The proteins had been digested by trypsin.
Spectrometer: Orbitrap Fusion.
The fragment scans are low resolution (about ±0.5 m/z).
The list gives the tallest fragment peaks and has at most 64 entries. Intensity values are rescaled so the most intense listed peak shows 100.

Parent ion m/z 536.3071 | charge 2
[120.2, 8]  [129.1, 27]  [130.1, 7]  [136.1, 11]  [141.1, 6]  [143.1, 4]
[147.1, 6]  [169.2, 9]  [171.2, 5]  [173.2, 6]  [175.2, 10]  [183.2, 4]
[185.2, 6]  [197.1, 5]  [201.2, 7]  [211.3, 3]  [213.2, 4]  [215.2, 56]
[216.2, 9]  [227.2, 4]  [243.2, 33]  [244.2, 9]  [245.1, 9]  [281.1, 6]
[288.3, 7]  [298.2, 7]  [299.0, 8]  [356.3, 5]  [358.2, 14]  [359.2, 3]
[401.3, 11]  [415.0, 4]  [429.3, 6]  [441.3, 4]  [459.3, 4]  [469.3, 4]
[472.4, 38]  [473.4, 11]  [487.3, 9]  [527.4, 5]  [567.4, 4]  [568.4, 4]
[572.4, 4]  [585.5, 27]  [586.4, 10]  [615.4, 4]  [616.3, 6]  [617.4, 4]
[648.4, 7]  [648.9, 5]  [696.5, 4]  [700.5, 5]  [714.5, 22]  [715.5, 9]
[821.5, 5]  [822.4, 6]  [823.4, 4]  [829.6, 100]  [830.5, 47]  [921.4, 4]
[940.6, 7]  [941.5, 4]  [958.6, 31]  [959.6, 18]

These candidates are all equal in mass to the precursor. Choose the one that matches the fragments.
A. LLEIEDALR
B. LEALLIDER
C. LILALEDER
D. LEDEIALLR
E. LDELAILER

D
In terms of matched b and y ions, the counts are 8 for A, 5 for B, 3 for C, 12 for D and 4 for E.

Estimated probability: 99%
Marked peaks:
y7: 829.6
a2: 215.2
y7 13C: 830.5
y4: 472.4
b2: 243.2
y8: 958.6
y5: 585.5
y6: 714.5
y8 13C: 959.6
b3: 358.2
y4 13C: 473.4
y3: 401.3
y5 13C: 586.4
y1: 175.2
y6 13C: 715.5
b4: 487.3
y2: 288.3
y8-H2O: 940.6
precursor-H2O^2: 527.4
a5: 572.4
y5-NH3: 568.4
b4-H2O: 469.3
y6-H2O: 696.5
a4: 459.3
b3 13C: 359.2